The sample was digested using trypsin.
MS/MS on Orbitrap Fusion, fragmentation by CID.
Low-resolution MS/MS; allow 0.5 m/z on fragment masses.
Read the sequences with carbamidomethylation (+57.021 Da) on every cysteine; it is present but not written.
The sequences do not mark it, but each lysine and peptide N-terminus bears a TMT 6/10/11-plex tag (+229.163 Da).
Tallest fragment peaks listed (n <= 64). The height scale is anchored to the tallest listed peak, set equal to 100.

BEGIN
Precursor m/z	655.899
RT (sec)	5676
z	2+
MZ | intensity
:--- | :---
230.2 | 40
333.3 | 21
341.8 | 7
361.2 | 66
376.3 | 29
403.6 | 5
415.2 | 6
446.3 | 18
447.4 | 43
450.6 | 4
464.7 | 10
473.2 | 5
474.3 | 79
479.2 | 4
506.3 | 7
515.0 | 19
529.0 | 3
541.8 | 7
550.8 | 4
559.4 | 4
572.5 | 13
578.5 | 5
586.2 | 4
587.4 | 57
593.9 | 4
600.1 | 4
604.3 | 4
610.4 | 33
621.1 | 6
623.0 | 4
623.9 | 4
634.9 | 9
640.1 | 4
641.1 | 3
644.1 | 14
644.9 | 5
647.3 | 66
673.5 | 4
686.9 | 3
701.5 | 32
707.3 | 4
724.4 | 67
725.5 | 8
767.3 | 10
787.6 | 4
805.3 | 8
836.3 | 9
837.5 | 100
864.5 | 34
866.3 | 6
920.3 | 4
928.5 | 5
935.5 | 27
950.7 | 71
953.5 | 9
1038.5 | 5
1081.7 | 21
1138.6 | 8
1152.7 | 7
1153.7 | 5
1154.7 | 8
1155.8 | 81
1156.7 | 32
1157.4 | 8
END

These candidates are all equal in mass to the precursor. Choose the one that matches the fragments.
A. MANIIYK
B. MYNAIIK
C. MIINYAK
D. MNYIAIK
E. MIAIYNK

Choice C, MIINYAK.

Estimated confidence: 0.99
Assignments:
mz,ion
333.3,a1
361.2,b1
376.3,y1
446.3,a2
447.4,y2
474.3,b2
559.4,a3
587.4,b3
610.4,y3
647.3,parent-H2O^2
673.5,a4
701.5,b4
724.4,y4
725.5,y4 13C
837.5,y5
864.5,b5
935.5,b6
950.7,y6